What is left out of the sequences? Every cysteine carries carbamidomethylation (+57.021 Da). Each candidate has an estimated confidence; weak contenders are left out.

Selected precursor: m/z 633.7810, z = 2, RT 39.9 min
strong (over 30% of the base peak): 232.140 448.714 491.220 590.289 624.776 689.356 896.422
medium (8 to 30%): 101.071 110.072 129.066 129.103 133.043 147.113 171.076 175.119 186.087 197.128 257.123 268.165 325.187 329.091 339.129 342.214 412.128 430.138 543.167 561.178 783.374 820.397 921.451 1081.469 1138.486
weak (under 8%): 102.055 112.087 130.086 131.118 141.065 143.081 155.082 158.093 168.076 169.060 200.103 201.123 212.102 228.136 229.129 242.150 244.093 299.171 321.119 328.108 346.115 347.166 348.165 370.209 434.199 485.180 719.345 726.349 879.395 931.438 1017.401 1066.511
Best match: QGCTMVVGSDGR
Posterior probability: 99%
Runners-up: none
Modifications: only the fixed ones; Mass error: -1.4 ppm; Share of listed intensity explained: 50%; Source protein: Phosphoglucomutase-like protein 5 (Pgm5, Q8BZF8); Protein positions: 58-69; Measured neutral mass: 1265.547 Da; Order not shown by the fragments: none
Marked peaks:
175.119  y1
232.140  y2
347.166  y3
434.199  y4
491.220  y5
590.289  y6
689.356  y7
820.397  y8
921.451  y9
1081.469  y10
1138.486  y11
186.087  b2
346.115  b3
168.076  b2-H2O
169.060  b2-NH3
328.108  b3-H2O
329.091  b3-NH3
430.138  b4-NH3
561.178  b5-NH3
1017.401  b10-H2O
101.071  a1
158.093  a2
624.776  prec-H2O²⁺
112.087  immonium R-NH3
133.043  immonium C(cam)

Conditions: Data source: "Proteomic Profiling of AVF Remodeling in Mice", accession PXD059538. The sample analysed here came from Mus musculus. Sample details: material: inferior vena cava tissue; time: postoperative day 7. Protease: trypsin. The instrument used was Q Exactive HF.